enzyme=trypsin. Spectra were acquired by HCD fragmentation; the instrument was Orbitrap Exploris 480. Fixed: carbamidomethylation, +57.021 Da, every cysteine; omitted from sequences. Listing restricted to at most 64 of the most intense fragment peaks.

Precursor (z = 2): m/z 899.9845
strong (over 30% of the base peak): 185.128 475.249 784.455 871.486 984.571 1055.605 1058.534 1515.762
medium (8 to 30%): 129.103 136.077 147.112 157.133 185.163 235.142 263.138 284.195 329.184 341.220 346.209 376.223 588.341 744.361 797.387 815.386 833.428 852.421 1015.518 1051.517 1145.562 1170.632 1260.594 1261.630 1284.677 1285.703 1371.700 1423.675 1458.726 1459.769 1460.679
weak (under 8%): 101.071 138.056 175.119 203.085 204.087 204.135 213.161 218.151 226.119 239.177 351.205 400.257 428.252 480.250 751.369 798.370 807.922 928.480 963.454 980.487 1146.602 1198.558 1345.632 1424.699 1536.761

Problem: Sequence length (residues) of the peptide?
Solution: A total of 18 residues.

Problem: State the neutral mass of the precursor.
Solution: It is 1797.954 Da, since (m/z − 1.00728) × 2 gives that value.

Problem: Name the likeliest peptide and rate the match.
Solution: ALVGSSNDALSPVIEQAK
Confidence: near certain, 99%

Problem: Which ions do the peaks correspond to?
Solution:
mz,ion
871.49,y(8)
784.46,y(7)
185.13,b(2)
984.57,y(9)
1515.76,y(15)
1055.61,y(10)
475.25,y(4)
1371.70,y(13)
157.13,a(2)
1170.63,y(11)
1284.68,y(12)
588.34,y(5)
1458.73,y(14)
185.16,internal LV-CO
815.39,b(9)
147.11,y(1)
346.21,y(3)
284.20,b(3)
744.36,b(8)
329.18,y(3)-NH3
129.10,y(1)-H2O
1015.52,b(11)
797.39,b(9)-H2O
341.22,b(4)
101.07,Imm-Q
213.16,internal LV
218.15,y(2)
928.48,b(10)
807.92,y(16) 2+
428.25,b(5)
798.37,b(9)-NH3
400.26,a(5)

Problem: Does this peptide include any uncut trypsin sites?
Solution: Count: 0.

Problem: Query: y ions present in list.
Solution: y1, y2, y3, y4, y5, y7, y8, y9, y10, y11, y12, y13, y14, y15 and y16.

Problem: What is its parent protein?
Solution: Polysaccharide transport outer membrane protein (pssO, Q1MD27, Rhizobium johnstonii), residues 70 to 87; number of other genes with the same peptide: 11.

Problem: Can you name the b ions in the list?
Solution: b2, b3, b4, b5, b8, b9, b10 and b11.